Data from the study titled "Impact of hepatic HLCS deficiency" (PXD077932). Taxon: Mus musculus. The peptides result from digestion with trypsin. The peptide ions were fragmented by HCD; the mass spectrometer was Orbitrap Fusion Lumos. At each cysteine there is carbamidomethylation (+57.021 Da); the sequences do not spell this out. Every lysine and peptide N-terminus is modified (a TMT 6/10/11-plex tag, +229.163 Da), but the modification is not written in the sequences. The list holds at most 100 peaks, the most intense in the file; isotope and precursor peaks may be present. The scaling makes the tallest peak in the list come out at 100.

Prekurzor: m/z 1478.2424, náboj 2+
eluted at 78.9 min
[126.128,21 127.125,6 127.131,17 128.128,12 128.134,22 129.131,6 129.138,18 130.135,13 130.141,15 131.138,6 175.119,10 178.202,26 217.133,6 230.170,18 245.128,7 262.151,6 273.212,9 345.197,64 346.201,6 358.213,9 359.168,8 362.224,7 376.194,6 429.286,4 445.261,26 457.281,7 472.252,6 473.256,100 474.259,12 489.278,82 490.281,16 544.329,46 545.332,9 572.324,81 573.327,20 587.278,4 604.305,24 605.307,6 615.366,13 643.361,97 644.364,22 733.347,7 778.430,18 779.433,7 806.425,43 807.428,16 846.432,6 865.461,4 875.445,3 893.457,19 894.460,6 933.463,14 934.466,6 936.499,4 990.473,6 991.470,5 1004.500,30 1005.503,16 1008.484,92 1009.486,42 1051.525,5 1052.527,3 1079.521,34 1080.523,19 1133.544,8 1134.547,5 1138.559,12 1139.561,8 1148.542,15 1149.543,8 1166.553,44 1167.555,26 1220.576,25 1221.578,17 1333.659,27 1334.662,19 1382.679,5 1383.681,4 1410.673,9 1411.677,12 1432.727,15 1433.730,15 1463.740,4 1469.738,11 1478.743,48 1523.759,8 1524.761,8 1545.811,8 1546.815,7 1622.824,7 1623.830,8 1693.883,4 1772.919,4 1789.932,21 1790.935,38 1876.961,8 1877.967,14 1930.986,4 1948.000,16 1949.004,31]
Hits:
1. DQVAYSDASPFLVLSEASLEDLNSR (0.99)
Calculated mass: 2954.4712 Da; Matched intensity: 94%; Source protein: Mitochondrial amidoxime-reducing component 1 (Mtarc1, Q9CW42); Protein positions: 206-230; Protein's organism: Mus musculus; Precursor neutral mass: 2954.470 Da
Assigned peaks: 126.128 reporter ion; 127.125 reporter ion; 127.131 reporter ion; 128.128 reporter ion; 128.134 reporter ion; 129.131 reporter ion; 129.138 reporter ion; 130.135 reporter ion; 130.141 reporter ion; 131.138 reporter ion; 175.119 y1; 230.170 whole tag; 245.128 y2-NH3; 262.151 y2; 345.197 b1; 346.201 b1 M+1; 358.213 internal-PFL; 359.168 y3-NH3; 376.194 y3; 445.261 a2; 457.281 internal-PFLV; 472.252 y4-NH3; 473.256 b2; 474.259 b2 M+1; 489.278 y4; 490.281 y4 M+1; 544.329 a3; 545.332 a3 M+1; 572.324 b3; 573.327 b3 M+1; 587.278 y5-NH3; 604.305 y5; 605.307 y5 M+1; 615.366 a4; 643.361 b4; 644.364 b4 M+1; 733.347 y6; 778.430 a5; 779.433 a5 M+1; 806.425 b5; 807.428 b5 M+1; 846.432 y7; 865.461 a6; 875.445 b6-H2O; 893.457 b6; 894.460 b6 M+1; 933.463 y8; 934.466 y8 M+1; 990.473 b7-H2O; 991.470 b7-H2O M+1; 1004.500 y9; 1005.503 y9 M+1; 1008.484 b7; 1009.486 b7 M+1; 1051.525 a8; 1052.527 a8 M+1; 1079.521 b8; 1080.523 b8 M+1; 1133.544 y10; 1134.547 y10 M+1; 1138.559 a9; 1139.561 a9 M+1; 1148.542 b9-H2O; 1149.543 b9-H2O M+1; 1166.553 b9; 1167.555 b9 M+1; 1220.576 y11; 1221.578 y11 M+1; 1333.659 y12; 1334.662 y12 M+1; 1382.679 a11; 1383.681 a11 M+1; 1410.673 b11; 1411.677 b11 M+1; 1432.727 y13; 1433.730 y13 M+1; 1469.738 prec-NH3 2+; 1523.759 b12; 1524.761 b12 M+1; 1545.811 y14; 1546.815 y14 M+1; 1622.824 b13; 1623.830 b13 M+1; 1772.919 y16-NH3; 1789.932 y16; 1790.935 y16 M+1; 1876.961 y17; 1877.967 y17 M+1; 1930.986 y18-NH3; 1948.000 y18; 1949.004 y18 M+1